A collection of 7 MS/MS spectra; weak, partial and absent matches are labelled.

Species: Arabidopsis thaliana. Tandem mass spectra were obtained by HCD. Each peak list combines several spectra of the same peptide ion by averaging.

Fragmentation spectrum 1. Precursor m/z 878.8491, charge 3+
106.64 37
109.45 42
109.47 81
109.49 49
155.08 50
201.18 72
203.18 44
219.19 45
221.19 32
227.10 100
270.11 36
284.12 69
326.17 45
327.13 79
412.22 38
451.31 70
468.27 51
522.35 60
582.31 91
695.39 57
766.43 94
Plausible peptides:
- (itraq8)-YNIALLPGDGIGPEVISVAK(itraq8) 90%
Bond coverage: 6 of 19; From protein: 3-isopropylmalate dehydrogenase 1, chloroplastic (IMDH1, Q9FMT1); Residues the ladder does not order: L5-V18
What each peak is: [(270.11, "int(PGD)"), (284.12, "int(GPE)"), (326.17, "int(PEV)"), (327.13, "int(PGDG)"), (451.31, "y1+"), (468.27, "b1+"), (522.35, "y2+"), (582.31, "b2+"), (695.39, "b3+"), (766.43, "b4+")]

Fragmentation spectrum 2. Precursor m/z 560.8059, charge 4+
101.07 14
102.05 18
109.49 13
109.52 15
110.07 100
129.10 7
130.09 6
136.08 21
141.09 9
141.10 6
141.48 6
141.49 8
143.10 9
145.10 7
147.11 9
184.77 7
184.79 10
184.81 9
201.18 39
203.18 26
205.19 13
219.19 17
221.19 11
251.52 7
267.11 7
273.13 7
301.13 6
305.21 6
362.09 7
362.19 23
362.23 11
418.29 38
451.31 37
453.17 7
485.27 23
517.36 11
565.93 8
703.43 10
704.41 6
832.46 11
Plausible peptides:
- (itraq8)-IVGEEHYETAQ(deam)QVK(itraq8) 50%
- (itraq8)-IVGEEHYETAQQ(deam)VK(itraq8) 40%
Too few site-determining ions to place the modification firmly.
From protein: ATP synthase subunit beta, chloroplastic (atpB, P19366)
What each peak is (top candidate): [(101.07, "imm(Q)"), (102.05, "imm(E)"), (110.07, "imm(H)"), (136.08, "imm(Y)"), (267.11, "int(EH)"), (273.13, "int(HY-CO)"), (301.13, "int(HY)"), (305.21, "intact tag"), (418.29, "b1+"), (451.31, "y1+"), (453.17, "int(GEEH)"), (485.27, "b6++"), (517.36, "b2+"), (703.43, "b4+"), (832.46, "b5+")]

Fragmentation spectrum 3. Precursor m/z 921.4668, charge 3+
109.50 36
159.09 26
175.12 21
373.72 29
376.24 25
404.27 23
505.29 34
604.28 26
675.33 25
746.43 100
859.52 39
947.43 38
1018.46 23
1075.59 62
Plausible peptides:
- (itraq8)-AEQLITDVLQEAEAGNTAGSGGGGGR 90%
Bond coverage: 9 of 25; Residues the ladder does not order: Q3-L4, T6-D7, V8-E13, G15-A18, G19-G25
What each peak is: [(175.12, "y1+"), (376.24, "b1+"), (505.29, "b2+"), (604.28, "y8+"), (746.43, "b4+"), (859.52, "b5+"), (947.43, "y12+"), (1018.46, "y13+"), (1075.59, "b7+")]

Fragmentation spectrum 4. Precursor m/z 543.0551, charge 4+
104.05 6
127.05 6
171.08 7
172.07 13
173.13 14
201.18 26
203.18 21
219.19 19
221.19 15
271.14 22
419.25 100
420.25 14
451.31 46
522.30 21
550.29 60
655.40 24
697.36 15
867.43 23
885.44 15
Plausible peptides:
- (itraq8)-NMFTSIVGNVFGFK(itraq8) 90%
Bond coverage: 6 of 13; From protein: Ribulose bisphosphate carboxylase large chain (rbcL, O03042); Residues the ladder does not order: T4-S5, I6-F11, G12-F13
What each peak is: [(104.05, "imm(M)"), (172.07, "int(GN)"), (271.14, "int(VGN)"), (419.25, "b1+"), (420.25, "b1+ iso1"), (451.31, "y1+"), (522.30, "a2+"), (550.29, "b2+"), (655.40, "y3+"), (697.36, "b3+"), (867.43, "b5-H2O+"), (885.44, "b5+")]

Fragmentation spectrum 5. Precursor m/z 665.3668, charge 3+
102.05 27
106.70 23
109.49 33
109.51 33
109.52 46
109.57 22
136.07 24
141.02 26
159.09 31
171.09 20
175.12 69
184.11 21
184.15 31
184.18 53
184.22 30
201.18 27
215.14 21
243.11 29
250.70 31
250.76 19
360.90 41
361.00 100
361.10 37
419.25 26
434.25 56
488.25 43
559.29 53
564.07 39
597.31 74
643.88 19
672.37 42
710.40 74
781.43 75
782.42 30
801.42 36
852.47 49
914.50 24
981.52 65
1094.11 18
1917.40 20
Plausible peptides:
- (itraq8)-EYLAAEVLELAGNAAR 99%
Bond coverage: 12 of 15; Residues the ladder does not order: G12-A15
What each peak is: [(102.05, "imm(E)"), (136.07, "imm(Y)"), (175.12, "y1+"), (243.11, "int(AGN)"), (434.25, "b1+"), (488.25, "y5+"), (559.29, "y6+"), (597.31, "b2+"), (672.37, "y7+"), (710.40, "b3+"), (781.43, "b4+"), (782.42, "b4+ iso1"), (801.42, "y8+"), (852.47, "b5+"), (914.50, "y9+"), (981.52, "b6+")]

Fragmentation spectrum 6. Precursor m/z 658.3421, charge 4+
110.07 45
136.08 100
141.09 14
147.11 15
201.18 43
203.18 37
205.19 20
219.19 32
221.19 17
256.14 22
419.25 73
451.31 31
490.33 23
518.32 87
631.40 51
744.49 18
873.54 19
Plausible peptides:
- (itraq8)-NVLLEFYAPWC(cam)GHC(cam)QK(itraq8) 60%
- (itraq8)-NVLIEFYAPWC(cam)GHC(cam)QK(itraq8) 30%
I/L variants: identical fragment masses.
What each peak is (top candidate): [(110.07, "imm(H)"), (136.08, "imm(Y)"), (419.25, "b1+"), (451.31, "y1+"), (490.33, "a2+"), (518.32, "b2+"), (631.40, "b3+"), (744.49, "b4+")]

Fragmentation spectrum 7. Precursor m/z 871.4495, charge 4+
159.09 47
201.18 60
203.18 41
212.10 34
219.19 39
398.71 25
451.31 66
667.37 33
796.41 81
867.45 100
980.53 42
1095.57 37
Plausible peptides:
- (itraq8)-TFNEALDTTQTVIWNGPMGVFEFEK(itraq8) 90%
Bond coverage: 6 of 24; From protein: Phosphoglycerate kinase 2, chloroplastic (At1g56190, P50318); Residues the ladder does not order: T1-N3, T8-E24
What each peak is: [(159.09, "imm(W)"), (451.31, "y1+"), (667.37, "b3+"), (796.41, "b4+"), (867.45, "b5+"), (980.53, "b6+"), (1095.57, "b7+")]